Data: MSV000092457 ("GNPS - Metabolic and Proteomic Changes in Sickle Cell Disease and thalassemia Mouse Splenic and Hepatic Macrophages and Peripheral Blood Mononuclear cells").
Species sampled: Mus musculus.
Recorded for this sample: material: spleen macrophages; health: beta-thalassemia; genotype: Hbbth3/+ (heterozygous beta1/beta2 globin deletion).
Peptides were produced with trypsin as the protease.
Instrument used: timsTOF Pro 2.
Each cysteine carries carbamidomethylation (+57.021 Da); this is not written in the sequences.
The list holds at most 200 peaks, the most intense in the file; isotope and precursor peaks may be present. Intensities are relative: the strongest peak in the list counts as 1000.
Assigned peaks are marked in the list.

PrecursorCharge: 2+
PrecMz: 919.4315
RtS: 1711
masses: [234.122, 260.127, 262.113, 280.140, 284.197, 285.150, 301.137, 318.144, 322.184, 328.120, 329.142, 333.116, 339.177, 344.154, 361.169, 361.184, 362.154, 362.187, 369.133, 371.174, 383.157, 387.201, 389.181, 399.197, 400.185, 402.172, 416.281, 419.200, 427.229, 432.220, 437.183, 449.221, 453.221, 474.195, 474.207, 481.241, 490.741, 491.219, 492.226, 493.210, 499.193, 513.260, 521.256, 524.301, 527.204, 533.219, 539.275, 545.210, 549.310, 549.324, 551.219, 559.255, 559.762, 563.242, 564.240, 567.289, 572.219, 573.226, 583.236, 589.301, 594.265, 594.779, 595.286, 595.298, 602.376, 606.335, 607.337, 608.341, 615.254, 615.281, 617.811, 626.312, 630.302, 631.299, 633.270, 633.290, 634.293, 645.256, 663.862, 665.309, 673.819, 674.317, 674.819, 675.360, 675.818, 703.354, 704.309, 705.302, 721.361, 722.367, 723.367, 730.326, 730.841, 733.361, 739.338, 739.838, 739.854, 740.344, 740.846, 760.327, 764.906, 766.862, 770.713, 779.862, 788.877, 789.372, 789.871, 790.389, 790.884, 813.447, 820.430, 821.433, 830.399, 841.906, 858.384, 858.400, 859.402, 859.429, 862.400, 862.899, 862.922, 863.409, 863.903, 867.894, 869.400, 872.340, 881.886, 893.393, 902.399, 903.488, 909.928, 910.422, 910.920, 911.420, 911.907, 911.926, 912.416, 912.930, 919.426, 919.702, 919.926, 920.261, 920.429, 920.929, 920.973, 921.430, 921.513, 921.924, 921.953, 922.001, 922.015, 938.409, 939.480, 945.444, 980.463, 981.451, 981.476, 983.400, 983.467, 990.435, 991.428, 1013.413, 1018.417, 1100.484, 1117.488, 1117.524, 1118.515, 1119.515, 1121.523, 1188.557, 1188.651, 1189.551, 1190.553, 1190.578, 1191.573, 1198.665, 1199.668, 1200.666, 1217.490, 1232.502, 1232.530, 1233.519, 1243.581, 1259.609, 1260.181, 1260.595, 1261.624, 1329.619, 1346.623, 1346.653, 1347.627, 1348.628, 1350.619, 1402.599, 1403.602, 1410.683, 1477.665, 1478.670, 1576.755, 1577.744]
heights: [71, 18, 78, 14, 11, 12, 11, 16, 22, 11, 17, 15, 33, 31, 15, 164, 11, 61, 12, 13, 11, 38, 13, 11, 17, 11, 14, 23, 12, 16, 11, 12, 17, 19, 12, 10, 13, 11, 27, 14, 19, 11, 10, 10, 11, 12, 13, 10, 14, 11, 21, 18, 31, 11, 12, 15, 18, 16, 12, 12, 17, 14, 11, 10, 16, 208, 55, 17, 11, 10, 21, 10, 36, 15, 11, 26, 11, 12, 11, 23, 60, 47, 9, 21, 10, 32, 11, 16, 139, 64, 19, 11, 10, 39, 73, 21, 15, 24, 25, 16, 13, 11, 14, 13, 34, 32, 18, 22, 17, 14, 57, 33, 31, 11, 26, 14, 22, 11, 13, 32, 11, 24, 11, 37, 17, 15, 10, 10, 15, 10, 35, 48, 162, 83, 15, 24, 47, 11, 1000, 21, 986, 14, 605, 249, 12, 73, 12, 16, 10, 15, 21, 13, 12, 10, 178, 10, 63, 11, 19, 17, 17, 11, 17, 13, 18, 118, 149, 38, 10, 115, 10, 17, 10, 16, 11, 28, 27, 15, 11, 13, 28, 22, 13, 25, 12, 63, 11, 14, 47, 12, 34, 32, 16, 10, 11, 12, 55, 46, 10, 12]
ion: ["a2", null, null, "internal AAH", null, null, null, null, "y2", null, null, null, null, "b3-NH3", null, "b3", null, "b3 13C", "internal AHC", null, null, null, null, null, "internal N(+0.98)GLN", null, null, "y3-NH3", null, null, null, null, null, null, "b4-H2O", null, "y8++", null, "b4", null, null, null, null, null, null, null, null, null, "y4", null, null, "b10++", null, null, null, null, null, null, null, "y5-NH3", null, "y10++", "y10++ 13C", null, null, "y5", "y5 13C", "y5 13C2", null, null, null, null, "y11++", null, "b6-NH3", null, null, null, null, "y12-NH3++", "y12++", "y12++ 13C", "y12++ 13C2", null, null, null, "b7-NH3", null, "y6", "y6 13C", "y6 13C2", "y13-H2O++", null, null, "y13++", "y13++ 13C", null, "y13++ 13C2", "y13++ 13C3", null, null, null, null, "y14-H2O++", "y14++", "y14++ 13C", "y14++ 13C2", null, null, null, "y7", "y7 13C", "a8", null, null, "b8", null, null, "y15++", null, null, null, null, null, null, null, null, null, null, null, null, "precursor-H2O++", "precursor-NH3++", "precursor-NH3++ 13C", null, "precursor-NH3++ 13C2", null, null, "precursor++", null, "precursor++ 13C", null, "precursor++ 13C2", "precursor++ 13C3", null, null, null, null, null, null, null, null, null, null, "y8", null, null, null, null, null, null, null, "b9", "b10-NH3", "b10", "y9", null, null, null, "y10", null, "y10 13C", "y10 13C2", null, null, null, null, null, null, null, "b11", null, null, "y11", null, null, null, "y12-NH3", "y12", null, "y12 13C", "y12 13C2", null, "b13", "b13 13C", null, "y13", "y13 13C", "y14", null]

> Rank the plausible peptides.
- NFVMSAAHCVN(+0.98)GLNFR, probability 0.99